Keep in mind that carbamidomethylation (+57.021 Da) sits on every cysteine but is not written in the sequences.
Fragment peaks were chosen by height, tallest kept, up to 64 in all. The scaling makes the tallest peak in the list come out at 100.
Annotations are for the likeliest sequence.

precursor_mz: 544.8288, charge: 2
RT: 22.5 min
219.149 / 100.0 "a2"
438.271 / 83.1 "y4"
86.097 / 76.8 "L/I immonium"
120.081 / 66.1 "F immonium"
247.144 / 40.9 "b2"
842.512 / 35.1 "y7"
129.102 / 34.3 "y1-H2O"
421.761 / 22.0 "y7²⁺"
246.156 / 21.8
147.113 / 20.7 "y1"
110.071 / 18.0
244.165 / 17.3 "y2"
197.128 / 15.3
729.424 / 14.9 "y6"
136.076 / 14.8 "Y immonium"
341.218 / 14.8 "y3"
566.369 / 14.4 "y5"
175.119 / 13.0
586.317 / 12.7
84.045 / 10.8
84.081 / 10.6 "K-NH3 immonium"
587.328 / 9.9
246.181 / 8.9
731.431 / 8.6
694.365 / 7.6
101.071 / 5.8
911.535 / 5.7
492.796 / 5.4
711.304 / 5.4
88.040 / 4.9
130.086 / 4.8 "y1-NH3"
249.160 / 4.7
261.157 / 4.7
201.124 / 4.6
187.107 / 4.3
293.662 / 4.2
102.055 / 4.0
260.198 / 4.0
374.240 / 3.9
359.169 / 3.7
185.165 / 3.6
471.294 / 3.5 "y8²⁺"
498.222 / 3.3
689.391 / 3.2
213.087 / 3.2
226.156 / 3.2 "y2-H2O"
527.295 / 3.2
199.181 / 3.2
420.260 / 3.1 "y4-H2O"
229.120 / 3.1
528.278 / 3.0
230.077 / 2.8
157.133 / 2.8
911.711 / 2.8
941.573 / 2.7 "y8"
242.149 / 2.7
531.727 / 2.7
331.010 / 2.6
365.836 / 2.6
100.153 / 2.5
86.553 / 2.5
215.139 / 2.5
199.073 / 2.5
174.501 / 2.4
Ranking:
1. FVLYKPPPK 99%
Elemental formula: C56H85N11O11
Theoretical neutral mass: 1087.6430 Da
Bond coverage: 8 of 8
Observed mass: 1087.643 Da

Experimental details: The sample was obtained from Homo sapiens. Recorded for this sample: run type: fraction series; strain: Hep3B; material: cells; health: hepatocellular carcinoma; method: Q Exactive, data-dependent LC-MS/MS; fraction: fraction 16. Fragmentation technique: HCD.